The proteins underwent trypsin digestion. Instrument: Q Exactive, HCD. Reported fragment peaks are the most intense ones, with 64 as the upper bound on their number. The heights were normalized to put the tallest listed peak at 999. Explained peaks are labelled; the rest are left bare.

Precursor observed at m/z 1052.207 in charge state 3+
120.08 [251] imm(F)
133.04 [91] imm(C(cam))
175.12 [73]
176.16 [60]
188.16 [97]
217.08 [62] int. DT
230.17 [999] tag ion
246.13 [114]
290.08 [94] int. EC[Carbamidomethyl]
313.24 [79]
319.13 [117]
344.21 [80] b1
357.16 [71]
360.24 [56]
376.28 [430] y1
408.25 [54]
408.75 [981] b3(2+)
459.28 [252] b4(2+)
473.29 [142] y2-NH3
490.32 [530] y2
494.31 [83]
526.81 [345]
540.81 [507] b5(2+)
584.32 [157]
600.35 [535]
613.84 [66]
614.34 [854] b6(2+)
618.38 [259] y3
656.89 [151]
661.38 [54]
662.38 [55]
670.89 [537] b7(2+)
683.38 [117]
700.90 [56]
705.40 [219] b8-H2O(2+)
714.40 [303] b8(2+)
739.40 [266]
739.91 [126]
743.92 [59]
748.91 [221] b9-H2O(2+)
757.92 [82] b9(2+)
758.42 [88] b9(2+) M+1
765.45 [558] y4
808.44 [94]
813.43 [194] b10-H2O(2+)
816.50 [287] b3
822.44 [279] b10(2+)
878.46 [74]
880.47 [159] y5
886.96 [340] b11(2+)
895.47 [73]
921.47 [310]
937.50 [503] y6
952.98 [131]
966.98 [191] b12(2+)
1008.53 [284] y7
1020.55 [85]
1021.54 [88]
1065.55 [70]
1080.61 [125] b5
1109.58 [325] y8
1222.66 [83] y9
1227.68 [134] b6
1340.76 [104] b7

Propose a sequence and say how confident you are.
  [TMT6plex]-NK[TMT6plex]DTYFLSSEEC[Carbamidomethyl]ITAGDFQNK[TMT6plex] (prob. 0.99)

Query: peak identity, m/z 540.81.
Assignment for m/z 540.81: b5(2+), i.e. the first 5 residues (NKDTY), charge 2+.

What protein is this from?
Nuclear protein localization protein 4 homolog (Nploc4, P60670), residues 330 to 350.

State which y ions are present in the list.
y1, y2, y3, y4, y5, y6, y7, y8 and y9.